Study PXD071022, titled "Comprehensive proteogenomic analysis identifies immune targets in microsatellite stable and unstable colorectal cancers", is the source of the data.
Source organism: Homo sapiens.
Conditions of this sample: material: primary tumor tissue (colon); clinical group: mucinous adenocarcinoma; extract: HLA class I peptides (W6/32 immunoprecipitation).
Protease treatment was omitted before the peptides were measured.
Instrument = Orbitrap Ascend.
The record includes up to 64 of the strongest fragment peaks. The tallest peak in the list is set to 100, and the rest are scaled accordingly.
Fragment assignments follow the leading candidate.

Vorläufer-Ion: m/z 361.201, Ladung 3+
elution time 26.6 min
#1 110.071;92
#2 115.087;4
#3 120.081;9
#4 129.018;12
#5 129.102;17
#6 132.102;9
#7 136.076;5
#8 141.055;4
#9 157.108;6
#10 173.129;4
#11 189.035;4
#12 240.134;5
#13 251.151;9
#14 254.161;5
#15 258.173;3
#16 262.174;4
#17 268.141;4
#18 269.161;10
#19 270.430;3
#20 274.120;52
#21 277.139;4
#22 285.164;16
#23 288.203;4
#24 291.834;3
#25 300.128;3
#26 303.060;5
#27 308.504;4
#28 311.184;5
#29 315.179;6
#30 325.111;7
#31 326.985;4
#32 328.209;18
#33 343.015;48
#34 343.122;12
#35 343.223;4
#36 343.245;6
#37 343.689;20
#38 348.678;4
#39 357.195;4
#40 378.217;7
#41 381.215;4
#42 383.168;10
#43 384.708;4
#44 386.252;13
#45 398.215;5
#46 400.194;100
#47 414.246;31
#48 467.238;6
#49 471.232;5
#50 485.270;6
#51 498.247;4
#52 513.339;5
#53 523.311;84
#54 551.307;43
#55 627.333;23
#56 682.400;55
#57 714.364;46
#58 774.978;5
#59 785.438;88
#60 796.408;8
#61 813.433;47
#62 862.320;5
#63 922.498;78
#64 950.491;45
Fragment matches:
* 132.102 = y1+
* 269.161 = y2+
* 682.400 = y6+
* 285.164 = b2+
* 400.194 = b3+
* 471.232 = b4+
* 627.333 = b5+
* 714.364 = b6+
* 813.433 = b7+
* 950.491 = b8+
* 251.151 = y2-H2O+
* 268.141 = b2-NH3+
* 383.168 = b3-NH3+
* 348.678 = b6-H2O++
* 796.408 = b7-NH3+
* 398.215 = b7-H2O++
* 467.238 = b8-NH3++
* 785.438 = a7+
* 922.498 = a8+
* 315.179 = int ARS
* 414.246 = int ARSV
* 110.071 = imm(H)
Likeliest peptide: RQDARSVHL
How sure: 99%
Formula: C44H76N18O14 | Monoisotopic mass: 1080.5788 Da | Bonds covered: 7 of 8 | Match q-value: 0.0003 | Protein match: Arf-GAP with Rho-GAP domain, ANK repeat and PH domain-containing protein 1 (ARAP1, Q96P48) | Residues: 1009-1017 | Organism: Homo sapiens | Observed mass: 1080.581 Da | Residues the ladder does not order: R1-Q2